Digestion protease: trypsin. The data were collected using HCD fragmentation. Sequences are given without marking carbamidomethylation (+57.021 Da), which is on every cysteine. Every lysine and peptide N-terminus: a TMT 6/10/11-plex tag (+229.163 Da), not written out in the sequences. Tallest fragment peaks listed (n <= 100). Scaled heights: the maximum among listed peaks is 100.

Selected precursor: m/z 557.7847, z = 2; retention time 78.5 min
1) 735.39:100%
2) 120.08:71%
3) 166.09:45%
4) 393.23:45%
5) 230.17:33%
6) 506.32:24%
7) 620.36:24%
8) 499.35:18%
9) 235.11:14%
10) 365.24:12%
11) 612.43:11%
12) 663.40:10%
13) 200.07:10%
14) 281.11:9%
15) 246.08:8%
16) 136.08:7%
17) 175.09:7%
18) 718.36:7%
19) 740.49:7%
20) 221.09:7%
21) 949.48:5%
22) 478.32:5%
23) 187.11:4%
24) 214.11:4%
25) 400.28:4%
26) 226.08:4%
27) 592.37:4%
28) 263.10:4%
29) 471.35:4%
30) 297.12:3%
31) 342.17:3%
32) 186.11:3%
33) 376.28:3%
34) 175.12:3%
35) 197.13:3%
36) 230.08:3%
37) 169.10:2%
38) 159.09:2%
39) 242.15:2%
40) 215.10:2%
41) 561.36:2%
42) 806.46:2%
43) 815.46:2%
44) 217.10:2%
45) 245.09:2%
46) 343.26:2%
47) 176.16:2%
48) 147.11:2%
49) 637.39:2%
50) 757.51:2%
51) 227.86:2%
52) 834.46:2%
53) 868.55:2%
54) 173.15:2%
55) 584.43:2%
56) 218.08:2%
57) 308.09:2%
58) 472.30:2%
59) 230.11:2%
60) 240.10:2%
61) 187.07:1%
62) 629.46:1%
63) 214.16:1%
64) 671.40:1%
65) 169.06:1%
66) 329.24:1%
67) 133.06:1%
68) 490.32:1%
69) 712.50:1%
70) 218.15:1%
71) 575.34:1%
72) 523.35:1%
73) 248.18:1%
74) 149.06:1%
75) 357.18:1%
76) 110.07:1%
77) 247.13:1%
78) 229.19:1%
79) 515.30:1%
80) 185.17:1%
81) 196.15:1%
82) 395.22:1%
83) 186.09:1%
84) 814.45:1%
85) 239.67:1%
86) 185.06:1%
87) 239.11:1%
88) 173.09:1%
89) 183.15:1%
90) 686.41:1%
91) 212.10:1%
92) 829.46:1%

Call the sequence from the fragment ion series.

The precursor appears at m/z 557.7847 with charge 2+; its neutral mass is 1113.555 Da.

Reading the b ions from the N-terminus, with a proton (1.007) as the start:
b1 393.23: +392.22 = Y with the terminal +229.16
b2 506.32: +113.09 = L/I
b3 620.36: +114.04 = N
b4 735.39: +115.03 = D
b5 834.46: +99.07 = V
b6 949.48: +115.02 = D
Delta mass, final b ion to full peptide (MH+ minus water): 147.07 = F

The match is YLNDVDF (calculated mass 1113.555 Da). Caveat: nothing in these steps tells L from I.

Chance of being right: 0.99
Assignments:
immonium F	120.08
immonium Y	136.08
y1	166.09
internal DV-CO	187.11
internal DV	215.10
internal ND	230.08
whole tag	230.17
y2-H2O	263.10
y2	281.11
a1	365.24
b1	393.23
a2	478.32
b2	506.32
a3	592.37
b3	620.36
b4-NH3	718.36
b4	735.39
a5	806.46
b5	834.46
b6	949.48